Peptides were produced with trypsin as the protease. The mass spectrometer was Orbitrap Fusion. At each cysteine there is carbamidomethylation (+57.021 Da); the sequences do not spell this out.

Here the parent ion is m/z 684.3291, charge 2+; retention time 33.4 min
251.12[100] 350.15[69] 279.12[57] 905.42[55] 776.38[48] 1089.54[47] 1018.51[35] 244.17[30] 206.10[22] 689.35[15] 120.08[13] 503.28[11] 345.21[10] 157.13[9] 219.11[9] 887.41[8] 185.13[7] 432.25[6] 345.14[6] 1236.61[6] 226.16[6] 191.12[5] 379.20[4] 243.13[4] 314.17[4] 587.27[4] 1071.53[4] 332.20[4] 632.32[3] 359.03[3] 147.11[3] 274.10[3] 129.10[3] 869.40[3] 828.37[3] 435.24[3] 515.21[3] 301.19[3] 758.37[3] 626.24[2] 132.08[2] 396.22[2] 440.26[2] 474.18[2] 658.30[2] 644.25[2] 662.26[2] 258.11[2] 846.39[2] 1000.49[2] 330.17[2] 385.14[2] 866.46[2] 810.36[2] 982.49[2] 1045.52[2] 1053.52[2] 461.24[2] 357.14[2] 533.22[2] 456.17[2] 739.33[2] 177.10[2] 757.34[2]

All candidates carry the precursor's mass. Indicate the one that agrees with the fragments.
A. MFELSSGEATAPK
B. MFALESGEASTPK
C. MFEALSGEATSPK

(B)
The counts of b and y ions that match are 5 for A, 14 for B and 10 for C.

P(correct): 0.99
Ion assignments: {"a2": 251.12, "b3": 350.15, "b2": 279.12, "y9": 905.42, "y8": 776.38, "y11": 1089.54, "y10": 1018.51, "y2": 244.17, "y7": 689.35, "imm. F": 120.08, "y5": 503.28, "y3": 345.21, "AL-28 internal": 157.13, "FA internal": 219.11, "y9-18": 887.41, "AL internal": 185.13, "y4": 432.25, "SGEA internal": 345.14, "y12": 1236.61, "y2-18": 226.16, "FA-28 internal": 191.12, "LE internal": 243.13, "ALE internal": 314.17, "y11-18": 1071.53, "FAL internal": 332.20, "y6": 632.32, "y1": 147.11, "ESG internal": 274.10, "y1-18": 129.10, "y8-18": 758.37, "GEA internal": 258.11, "y10-18": 1000.49, "LES internal": 330.17, "FALE internal": 461.24}